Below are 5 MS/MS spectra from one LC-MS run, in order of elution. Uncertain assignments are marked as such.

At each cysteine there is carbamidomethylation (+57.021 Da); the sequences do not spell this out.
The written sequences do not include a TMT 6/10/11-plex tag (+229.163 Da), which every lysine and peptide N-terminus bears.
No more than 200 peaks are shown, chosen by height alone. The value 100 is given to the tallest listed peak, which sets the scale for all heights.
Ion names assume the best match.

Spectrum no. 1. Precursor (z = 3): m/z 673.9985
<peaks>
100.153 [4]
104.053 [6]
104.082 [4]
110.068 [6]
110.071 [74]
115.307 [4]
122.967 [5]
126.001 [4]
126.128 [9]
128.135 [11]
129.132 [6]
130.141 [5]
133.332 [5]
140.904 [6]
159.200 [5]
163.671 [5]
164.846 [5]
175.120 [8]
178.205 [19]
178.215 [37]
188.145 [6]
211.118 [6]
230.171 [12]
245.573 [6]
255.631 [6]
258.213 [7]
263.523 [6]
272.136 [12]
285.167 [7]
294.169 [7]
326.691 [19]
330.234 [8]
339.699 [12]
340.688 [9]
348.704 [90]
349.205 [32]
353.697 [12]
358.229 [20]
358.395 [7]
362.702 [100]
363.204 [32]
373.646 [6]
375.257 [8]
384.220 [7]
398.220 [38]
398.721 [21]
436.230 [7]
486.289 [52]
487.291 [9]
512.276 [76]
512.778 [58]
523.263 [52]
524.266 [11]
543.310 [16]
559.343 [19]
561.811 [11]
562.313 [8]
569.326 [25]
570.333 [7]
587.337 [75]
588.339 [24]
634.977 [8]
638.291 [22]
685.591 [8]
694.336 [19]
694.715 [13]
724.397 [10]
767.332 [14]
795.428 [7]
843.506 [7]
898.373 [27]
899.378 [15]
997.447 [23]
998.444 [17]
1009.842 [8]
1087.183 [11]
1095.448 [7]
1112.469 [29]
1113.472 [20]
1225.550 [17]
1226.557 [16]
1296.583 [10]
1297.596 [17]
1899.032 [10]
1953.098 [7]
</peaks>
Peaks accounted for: immonium M = 104.053, immonium H = 110.071, reporter = 126.128, reporter = 128.135, reporter = 129.132, reporter = 130.141, y1 = 175.120, whole tag = 230.171, y2-NH3 = 272.136, a1 = 330.234, b4-H2O++ = 353.697, b1 = 358.229, b4++ = 362.702, b4++ M+1 = 363.204, b5++ = 398.220, b5++ M+1 = 398.721, y3 = 436.230, b2 = 486.289, b2 M+1 = 487.291, b7++ = 512.276, b7++ M+1 = 512.778, y4 = 523.263, y4 M+1 = 524.266, a3 = 559.343, b8++ = 561.811, b8++ M+1 = 562.313, b3-H2O = 569.326, b3-H2O M+1 = 570.333, b3 = 587.337, b3 M+1 = 588.339, y5 = 638.291, b4 = 724.397, y6 = 767.332, b5 = 795.428, y7 = 898.373, y7 M+1 = 899.378, y8 = 997.447, y8 M+1 = 998.444, y9-NH3 = 1095.448, y9 = 1112.469, y9 M+1 = 1113.472, y10 = 1225.550, y10 M+1 = 1226.557, y11 = 1296.583
Best candidate: QQTHALDVMQ(+0.98)DSFNR
Chance of being right: 0.99
Other contenders: none close
Modified residues: deamidation on Q10
Elemental formula: C82[13C]4H135N24[15N]O29S
Share of listed intensity explained: 69%
From protein: Clusterin (CLU, A0ABI7ZKA1)
Order taken from the database: F13-N14

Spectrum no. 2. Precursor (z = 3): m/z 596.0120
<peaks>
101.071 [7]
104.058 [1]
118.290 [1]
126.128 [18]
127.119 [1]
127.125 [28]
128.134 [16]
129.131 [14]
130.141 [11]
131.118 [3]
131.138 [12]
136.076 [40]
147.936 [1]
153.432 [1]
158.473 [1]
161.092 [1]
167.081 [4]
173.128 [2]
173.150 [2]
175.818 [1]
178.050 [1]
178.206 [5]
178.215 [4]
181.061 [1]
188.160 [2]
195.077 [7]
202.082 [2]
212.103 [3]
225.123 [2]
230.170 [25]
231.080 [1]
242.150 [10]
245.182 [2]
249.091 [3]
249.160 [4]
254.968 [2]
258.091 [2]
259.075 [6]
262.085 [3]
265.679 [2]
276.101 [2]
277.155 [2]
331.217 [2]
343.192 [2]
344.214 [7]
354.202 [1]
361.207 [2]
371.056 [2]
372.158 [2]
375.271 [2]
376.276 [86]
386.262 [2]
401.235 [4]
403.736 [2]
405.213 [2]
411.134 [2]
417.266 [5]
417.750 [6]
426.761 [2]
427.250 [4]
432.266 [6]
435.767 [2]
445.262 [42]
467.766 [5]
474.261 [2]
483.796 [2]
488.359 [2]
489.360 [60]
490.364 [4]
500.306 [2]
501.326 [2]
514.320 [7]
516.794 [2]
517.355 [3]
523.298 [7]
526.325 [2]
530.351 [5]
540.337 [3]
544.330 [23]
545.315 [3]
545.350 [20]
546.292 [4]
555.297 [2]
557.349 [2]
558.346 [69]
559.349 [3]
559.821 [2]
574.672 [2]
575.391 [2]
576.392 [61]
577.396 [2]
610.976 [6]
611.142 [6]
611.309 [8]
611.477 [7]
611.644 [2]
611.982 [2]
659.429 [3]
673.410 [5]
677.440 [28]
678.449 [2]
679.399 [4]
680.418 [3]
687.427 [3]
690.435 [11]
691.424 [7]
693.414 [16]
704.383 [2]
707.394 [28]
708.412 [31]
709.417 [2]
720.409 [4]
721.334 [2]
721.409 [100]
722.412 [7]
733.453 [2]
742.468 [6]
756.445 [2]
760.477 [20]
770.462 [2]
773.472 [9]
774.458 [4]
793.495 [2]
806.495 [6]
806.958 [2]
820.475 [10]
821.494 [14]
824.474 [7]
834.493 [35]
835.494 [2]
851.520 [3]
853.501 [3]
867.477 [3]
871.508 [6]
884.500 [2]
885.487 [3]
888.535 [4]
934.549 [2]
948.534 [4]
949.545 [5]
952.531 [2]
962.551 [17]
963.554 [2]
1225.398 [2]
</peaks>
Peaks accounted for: immonium Q = 101.071, reporter = 126.128, reporter = 127.119, reporter = 127.125, reporter = 128.134, reporter = 129.131, reporter = 130.141, reporter = 131.138, immonium Y = 136.076, whole tag = 230.170, int M(+15.99)T-H2O = 231.080, int LQ = 242.150, y2++ = 245.182, int M(+15.99)T = 249.091, int LY-CO = 249.160, int QM(+15.99) = 276.101, int LY = 277.155, b1 = 344.214, y1 = 376.276, y5-H2O++ = 403.736, int YLQ = 405.213, a2 = 417.266, b2-H2O = 427.250, b2 = 445.262, y6-H2O++ = 467.766, y2 = 489.360, y2 M+1 = 490.364, a3 = 530.351, b3-H2O = 540.337, b3 = 558.346, b3 M+1 = 559.349, y3 = 576.392, y3 M+1 = 577.396, y4-H2O = 659.429, y4 = 677.440, y4 M+1 = 678.449, a4 = 693.414, b4-NH3 = 704.383, b4 = 721.409, b4 M+1 = 722.412, y5-CH4SO = 760.477, a5 = 806.495, y5 = 824.474, b5 = 834.493, b5 M+1 = 835.494, y6-CH4SO = 888.535, y6 = 952.531, b6 = 962.551, b6 M+1 = 963.554
Best candidate: NTLYLQM(+15.99)TSLK
Chance of being right: 0.75
Other contenders: something unlisted, 0.25

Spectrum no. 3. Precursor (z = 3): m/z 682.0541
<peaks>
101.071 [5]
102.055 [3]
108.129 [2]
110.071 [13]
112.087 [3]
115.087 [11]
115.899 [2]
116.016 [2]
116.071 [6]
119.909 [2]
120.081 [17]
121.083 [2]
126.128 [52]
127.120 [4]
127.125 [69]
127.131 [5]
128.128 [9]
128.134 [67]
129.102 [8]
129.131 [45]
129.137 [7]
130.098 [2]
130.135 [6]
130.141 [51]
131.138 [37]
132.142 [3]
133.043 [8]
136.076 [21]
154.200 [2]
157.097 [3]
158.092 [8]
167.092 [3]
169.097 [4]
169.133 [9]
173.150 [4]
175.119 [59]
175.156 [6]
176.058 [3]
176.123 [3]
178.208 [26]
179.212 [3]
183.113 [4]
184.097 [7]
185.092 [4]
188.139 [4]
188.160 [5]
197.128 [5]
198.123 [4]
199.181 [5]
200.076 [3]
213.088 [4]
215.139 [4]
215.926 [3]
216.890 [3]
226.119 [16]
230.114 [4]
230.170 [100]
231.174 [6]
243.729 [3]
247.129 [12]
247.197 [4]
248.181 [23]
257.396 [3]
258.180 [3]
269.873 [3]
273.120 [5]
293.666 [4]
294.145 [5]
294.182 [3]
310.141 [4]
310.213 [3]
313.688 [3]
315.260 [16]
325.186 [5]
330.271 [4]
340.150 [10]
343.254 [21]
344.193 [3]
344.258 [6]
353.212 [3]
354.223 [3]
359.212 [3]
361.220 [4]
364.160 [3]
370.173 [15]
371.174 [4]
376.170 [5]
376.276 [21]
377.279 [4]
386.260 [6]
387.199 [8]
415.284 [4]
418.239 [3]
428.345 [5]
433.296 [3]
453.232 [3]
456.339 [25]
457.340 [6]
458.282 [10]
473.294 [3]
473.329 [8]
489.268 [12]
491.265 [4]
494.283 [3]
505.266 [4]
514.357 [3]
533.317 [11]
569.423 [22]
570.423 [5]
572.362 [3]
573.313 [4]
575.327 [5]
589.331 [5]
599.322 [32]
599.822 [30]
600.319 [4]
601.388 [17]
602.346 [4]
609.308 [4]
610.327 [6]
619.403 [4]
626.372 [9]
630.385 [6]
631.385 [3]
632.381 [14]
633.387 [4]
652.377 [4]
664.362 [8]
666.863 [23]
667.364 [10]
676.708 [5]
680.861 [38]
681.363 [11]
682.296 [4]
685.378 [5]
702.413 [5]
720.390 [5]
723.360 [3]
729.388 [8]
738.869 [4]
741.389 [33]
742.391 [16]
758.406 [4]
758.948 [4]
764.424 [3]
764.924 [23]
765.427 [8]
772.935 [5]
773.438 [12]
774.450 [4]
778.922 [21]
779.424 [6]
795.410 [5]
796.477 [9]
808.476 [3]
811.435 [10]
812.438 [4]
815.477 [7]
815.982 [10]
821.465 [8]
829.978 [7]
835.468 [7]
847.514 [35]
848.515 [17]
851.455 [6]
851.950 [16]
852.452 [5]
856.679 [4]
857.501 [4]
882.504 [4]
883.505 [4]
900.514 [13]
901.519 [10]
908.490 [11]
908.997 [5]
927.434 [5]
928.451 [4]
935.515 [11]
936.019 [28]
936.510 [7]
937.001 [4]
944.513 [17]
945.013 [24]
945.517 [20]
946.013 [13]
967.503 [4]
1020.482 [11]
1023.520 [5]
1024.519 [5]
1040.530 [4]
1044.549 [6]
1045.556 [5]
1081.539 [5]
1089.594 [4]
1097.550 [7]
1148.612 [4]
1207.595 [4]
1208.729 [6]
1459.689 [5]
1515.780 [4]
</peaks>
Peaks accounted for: immonium R-NH3 = 112.087, reporter = 126.128, reporter = 127.120, reporter = 127.125, reporter = 127.131, reporter = 128.128, reporter = 128.134, reporter = 129.131, reporter = 129.137, reporter = 130.135, reporter = 130.141, reporter = 131.138, reporter M+1 = 132.142, immonium Y = 136.076, y1-NH3 = 158.092, y1 = 175.119, y1 M+1 = 176.123, whole tag = 230.170, whole tag M+1 = 231.174, y2-NH3 = 273.120, a1 = 315.260, b1 = 343.254, b1 M+1 = 344.258, y3-NH3 = 370.173, y3-NH3 M+1 = 371.174, y3 = 387.199, a2 = 428.345, b2 = 456.339, b2 M+1 = 457.340, int LIYN(+0.98) = 505.266, b3 = 569.423, b3 M+1 = 570.423, y11++ = 599.322, y11++ M+1 = 599.822, y11++ M+2 = 600.319, b9++ = 652.377, y7 = 741.389, y7 M+1 = 742.391, b12-NH3++ = 764.424, b12++ = 772.935, b5 = 847.514, b5 M+1 = 848.515, y15++ = 851.455, b15++ = 935.515, y9-NH3 = 967.503, y10-NH3 = 1081.539
Best candidate: LLIYN(+0.98)VNSRPSGIPDR
Chance of being right: 0.99
Other contenders: none close
Modified residues: deamidation on N5
Elemental formula: C88[13C]4H151N24[15N]O27
Share of listed intensity explained: 46%
Order taken from the database: Y4-N5, V6-R9, P10-G12, P14-D15

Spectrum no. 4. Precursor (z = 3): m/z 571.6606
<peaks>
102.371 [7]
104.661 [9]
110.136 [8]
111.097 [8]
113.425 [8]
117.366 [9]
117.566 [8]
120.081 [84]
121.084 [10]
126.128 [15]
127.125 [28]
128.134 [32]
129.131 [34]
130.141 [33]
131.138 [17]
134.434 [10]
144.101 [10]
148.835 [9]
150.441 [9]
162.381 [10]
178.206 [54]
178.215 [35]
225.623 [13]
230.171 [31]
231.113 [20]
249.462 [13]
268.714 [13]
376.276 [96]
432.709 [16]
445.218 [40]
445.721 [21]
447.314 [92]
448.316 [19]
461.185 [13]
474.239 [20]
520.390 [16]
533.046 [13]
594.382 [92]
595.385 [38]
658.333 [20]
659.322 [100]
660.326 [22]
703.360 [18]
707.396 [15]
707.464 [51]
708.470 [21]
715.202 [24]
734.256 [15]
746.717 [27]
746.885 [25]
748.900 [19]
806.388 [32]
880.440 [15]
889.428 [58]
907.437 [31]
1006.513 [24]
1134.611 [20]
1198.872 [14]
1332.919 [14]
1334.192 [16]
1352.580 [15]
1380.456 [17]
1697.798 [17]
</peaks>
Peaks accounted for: immonium F = 120.081, immonium F M+1 = 121.084, reporter = 126.128, reporter = 127.125, reporter = 128.134, reporter = 129.131, reporter = 130.141, reporter = 131.138, whole tag = 230.171, y1 = 376.276, y2 = 447.314, y2 M+1 = 448.316, b2 = 474.239, y3 = 594.382, y3 M+1 = 595.385, b4 = 659.322, b4 M+1 = 660.326, y4 = 707.464, y4 M+1 = 708.470, b5 = 806.388, b6-H2O = 889.428, b6 = 907.437, b7 = 1006.513
Best candidate: Q(+0.98)DGQFTVLFAK
Chance of being right: 0.98
Other contenders: none close
Modified residues: deamidation on Q1
Elemental formula: C74[13C]8H127N15[15N]2O22
Share of listed intensity explained: 60%
From protein: Alpha-2-HS-glycoprotein (AHSG, A0ABI7YYG7)
Order taken from the database: Q1-D2, G3-Q4

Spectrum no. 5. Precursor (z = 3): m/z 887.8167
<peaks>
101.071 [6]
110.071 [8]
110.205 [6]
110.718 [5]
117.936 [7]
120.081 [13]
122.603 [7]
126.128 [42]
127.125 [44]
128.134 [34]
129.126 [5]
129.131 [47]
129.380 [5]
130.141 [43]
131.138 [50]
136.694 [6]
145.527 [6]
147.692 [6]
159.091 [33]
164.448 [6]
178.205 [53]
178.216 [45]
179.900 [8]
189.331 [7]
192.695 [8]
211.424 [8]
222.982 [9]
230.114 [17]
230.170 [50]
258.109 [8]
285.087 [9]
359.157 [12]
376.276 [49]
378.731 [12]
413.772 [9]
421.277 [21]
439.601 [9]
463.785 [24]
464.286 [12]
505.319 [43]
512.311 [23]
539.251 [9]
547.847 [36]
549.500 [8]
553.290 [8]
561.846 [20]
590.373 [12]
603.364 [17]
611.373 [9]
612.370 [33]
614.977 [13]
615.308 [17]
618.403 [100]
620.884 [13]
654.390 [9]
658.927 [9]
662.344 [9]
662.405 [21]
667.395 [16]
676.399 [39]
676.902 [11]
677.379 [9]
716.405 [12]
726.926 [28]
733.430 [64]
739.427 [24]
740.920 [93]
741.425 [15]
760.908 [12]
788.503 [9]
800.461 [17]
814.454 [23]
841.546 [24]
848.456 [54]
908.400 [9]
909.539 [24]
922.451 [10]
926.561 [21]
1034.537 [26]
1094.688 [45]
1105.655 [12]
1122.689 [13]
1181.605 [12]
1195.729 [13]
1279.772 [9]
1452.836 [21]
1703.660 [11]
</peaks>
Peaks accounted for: immonium Q = 101.071, immonium F = 120.081, reporter = 126.128, reporter = 127.125, reporter = 128.134, reporter = 129.126, reporter = 129.131, reporter = 130.141, reporter = 131.138, immonium W = 159.091, int TQ = 230.114, whole tag = 230.170, int EQ = 258.109, int TQE = 359.157, y1 = 376.276, b4++ = 378.731, b6++ = 463.785, b6++ M+1 = 464.286, y2 = 505.319, b7++ = 512.311, b8++ = 561.846, b9-H2O++ = 603.364, b3-NH3 = 611.373, b9++ = 612.370, y3 = 618.403, b10-H2O++ = 667.395, b10++ = 676.399, b10++ M+1 = 676.902, y4-NH3 = 716.405, y4 = 733.430, b4-NH3 = 739.427, b11++ = 740.920, b11++ M+1 = 741.425, b12++ = 814.454, y5 = 848.456, b6-NH3 = 909.539, b6 = 926.561, y6 = 1034.537, a8 = 1094.688, b8-NH3 = 1105.655, b8 = 1122.689, y7 = 1181.605
Best candidate: LREQIGPVTQEFWDN(+0.98)LEK
Chance of being right: 0.99
Other contenders: none close
Modified residues: deamidation on N15
Elemental formula: C115[13C]8H191N27[15N]2O36
Share of listed intensity explained: 68%
From protein: Apolipoprotein A-I (APOA1, A0ABI7YH13)
Order taken from the database: L1-Q4, I5-G6

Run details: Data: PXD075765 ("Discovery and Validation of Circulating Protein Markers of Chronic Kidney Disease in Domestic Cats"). Species of origin: Felis catus. The study sought serum protein biomarkers for early detection of chronic kidney disease in domestic cats. Serum from cats with chronic kidney disease and healthy control cats was profiled by shotgun proteomics in two independent cohorts. Proteins were subjected to digestion with trypsin. Spectra were acquired on Orbitrap Fusion Lumos.